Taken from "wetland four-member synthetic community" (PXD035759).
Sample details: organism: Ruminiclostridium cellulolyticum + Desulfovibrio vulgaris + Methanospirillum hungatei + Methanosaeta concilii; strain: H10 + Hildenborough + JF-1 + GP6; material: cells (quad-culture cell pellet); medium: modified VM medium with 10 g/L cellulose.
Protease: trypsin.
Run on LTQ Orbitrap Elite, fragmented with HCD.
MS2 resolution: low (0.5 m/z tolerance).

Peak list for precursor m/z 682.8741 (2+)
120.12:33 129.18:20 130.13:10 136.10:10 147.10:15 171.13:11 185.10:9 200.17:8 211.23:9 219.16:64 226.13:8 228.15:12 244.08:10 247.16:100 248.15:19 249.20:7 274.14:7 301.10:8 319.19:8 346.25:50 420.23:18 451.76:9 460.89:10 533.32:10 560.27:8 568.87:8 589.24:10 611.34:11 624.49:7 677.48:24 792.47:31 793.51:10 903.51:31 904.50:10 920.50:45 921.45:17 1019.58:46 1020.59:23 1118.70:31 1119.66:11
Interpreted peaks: 147.10 [y1] | 248.15 [y2] | 319.19 [y3] | 420.23 [y4] | 533.32 [y5] | 677.48 [y7] | 792.47 [y8] | 920.50 [y9] | 460.89 [y9++] | 1019.58 [y10] | 1118.70 [y11] | 560.27 [y11++] | 247.16 [b2] | 346.25 [b3] | 129.18 [y1-H2O] | 301.10 [y3-H2O] | 903.51 [y9-NH3] | 451.76 [y9-H2O++] | 624.49 [y12-H2O++] | 219.16 [a2] | 120.12 [imm(F)] | 793.51 [y8 isotope] | 904.50 [y9-NH3 isotope] | 921.45 [y9 isotope] | 1020.59 [y10 isotope] | 1119.66 [y11 isotope]
Leading candidate: VFVVQN[Deamidated]GSITATK [98%]
Modified residues: deamidation on N6; Calculated mass: 1363.7347 Da; Bond coverage: 10 of 12; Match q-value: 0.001; Source protein: cellulase (Ccel_1655, B8I2L3); Protein positions: 169-181; Species: Ruminiclostridium cellulolyticum; Measured neutral mass: 1363.734 Da; Residues the ladder does not order: V1-F2, G7-S8